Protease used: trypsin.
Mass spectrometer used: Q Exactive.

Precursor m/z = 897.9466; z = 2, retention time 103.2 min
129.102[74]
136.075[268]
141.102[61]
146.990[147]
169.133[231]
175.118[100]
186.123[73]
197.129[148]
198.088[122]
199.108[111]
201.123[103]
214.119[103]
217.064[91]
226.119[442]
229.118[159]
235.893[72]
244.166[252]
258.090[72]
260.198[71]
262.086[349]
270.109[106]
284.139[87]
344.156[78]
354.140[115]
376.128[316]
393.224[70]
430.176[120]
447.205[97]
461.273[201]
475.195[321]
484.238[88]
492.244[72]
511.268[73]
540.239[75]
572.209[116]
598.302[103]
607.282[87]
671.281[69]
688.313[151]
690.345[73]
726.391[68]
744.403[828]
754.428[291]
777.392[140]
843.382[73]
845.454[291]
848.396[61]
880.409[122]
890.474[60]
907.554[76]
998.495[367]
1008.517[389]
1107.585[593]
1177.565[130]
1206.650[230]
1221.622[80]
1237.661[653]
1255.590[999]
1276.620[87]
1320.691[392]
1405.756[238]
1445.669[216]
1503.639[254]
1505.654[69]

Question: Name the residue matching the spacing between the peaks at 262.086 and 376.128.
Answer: The interval measures 114.042 and matches asparagine (N), residue mass 114.043.

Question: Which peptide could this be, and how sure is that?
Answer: M(+15.99)NNVNVVYTPWSNLK
Match probability: 0.99

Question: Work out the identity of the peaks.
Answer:
260.198  y2
461.273  y4
744.403  y6
845.454  y7
1008.517  y8
1107.585  y9
1206.650  y10
1320.691  y11
262.086  b2
376.128  b3
475.195  b4
688.313  b6
129.102  y1-H2O
726.391  y6-H2O
198.088  b2-CH4SO
572.209  b5-NH3
671.281  b6-NH3
447.205  a4
598.302  int(PWSNL)
136.075  immonium Y

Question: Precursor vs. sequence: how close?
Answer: Calculated m/z 897.9458 implies an error of +0.9 ppm.

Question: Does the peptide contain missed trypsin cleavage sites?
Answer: None were missed.

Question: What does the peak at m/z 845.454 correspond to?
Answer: The signal at m/z 845.454 is annotated y7: the last 7 residues (TPWSNLK), charge 1+.